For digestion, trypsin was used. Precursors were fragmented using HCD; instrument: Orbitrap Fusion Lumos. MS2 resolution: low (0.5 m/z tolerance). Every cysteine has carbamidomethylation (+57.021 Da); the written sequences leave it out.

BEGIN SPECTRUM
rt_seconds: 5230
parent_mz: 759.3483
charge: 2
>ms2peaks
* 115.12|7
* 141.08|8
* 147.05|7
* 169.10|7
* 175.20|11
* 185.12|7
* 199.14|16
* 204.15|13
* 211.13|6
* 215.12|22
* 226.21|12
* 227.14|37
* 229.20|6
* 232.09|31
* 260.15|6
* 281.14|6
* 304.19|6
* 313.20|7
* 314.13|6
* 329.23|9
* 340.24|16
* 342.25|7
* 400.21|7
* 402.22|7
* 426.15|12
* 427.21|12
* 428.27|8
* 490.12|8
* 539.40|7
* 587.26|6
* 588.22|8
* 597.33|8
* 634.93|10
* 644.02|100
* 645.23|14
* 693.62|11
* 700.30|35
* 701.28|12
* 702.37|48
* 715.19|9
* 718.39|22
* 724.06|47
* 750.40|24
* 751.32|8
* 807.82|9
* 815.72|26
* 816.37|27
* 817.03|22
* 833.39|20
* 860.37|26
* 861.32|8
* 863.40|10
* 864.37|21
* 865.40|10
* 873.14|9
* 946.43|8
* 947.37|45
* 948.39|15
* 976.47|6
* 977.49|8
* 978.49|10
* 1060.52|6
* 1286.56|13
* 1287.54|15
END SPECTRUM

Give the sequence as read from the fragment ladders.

Taking the precursor at m/z 759.3483 with its charge of 2+, we get a neutral mass of 1516.682 Da.

Here is the y series, read from the C-terminus and starting from water plus a proton (19.018):
y1 175.20: +156.18 = R
y2 304.19: +128.99 = E
y3 490.12: +185.93 = W
y5 700.30: +210.18 = a gap that could be L/I + P
y6 860.37: +160.07 = C(+57.02)
y7 947.37: +87.00 = S
y8 1060.52: +113.15 = L/I
y10 1286.56: +226.04 = a gap that could be E + P, or L/I + L/I
From the last y ion to the intact peptide (MH+): 231.13 = a gap that could be A + C(+57.02)

Here is the b series, read from the N-terminus and starting from a proton (1.007):
b2 232.09: +231.08 = a gap that could be A + C(+57.02)
b3 329.23: +97.14 = P

b 329.23 plus y 1060.52 differs from the neutral mass plus two protons by 128.95 = E

Together the steps give [231.08 Da]PELSC[210.18 Da]WER, with each open stretch written as its mass. Leu and Ile weigh the same, so both are written L.

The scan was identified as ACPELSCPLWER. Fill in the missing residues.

231.08: AC[+57.0215], 231.068 by calculation
210.18: PL, 210.137 by calculation
Calculated mass 1516.680 Da; observed 1516.682 Da.

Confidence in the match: secure
Peak annotations:
m/z 175.20: y1
m/z 204.15: a2
m/z 232.09: b2
m/z 304.19: y2
m/z 329.23: b3
m/z 490.12: y3
m/z 634.93: y10-18^2
m/z 644.02: y10^2
m/z 700.30: y5
m/z 701.28: y5 iso1
m/z 724.06: y11^2
m/z 750.40: p-18^2
m/z 860.37: y6
m/z 861.32: y6 iso1
m/z 947.37: y7
m/z 948.39: y7 iso1
m/z 1060.52: y8
m/z 1286.56: y10